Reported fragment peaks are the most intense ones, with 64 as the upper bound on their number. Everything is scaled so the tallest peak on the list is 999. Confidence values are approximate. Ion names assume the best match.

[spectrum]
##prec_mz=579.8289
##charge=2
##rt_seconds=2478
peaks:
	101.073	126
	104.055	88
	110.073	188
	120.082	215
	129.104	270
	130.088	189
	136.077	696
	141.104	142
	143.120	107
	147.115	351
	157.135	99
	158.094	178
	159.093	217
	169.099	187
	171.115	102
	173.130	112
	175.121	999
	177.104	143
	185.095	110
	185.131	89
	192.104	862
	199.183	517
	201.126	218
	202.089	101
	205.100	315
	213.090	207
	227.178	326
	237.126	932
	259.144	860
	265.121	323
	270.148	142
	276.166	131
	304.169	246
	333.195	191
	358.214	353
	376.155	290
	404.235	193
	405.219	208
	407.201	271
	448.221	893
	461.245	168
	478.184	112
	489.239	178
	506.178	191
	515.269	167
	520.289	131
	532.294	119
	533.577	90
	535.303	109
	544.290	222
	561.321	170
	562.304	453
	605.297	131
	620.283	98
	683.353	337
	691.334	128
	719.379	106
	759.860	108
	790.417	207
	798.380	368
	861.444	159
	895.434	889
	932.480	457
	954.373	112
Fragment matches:
- 129.104: y1-H2O
- 130.088: y1-NH3
- 147.115: y1
- 199.183: a2
- 227.178: b2
- 461.245: y5
- 691.334: y7
- 861.444: y9
- 932.480: y10
Leading candidate: ILAGLETADAGK
ID confidence: fairly high
Also possible: nothing close
Modified residues: none
Formula: C50H87N13O18
Share of listed intensity explained: 15%
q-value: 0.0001
Protein match: Amino acid ABC transporter ATP-binding protein (KII88_03190, A0AB35FYW8)
Taxon: Leuconostoc gelidum
Order not shown by the fragments: G4-L5, E6-T7, A8-G11
Probably co-isolated: YTPDYIMEK (2+, m/z 580.28): b2 265.121, y3 407.201, y4 520.289, y5 683.353, y6 798.380, y7 895.434

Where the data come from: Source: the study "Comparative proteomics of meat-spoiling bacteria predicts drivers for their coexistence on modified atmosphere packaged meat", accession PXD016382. Sample conditions: material: bacterial cells; medium: meat simulation medium; time: exponential growth phase. The peptides come from proteins digested with trypsin. Spectra were recorded on Q Exactive HF-X using HCD fragmentation.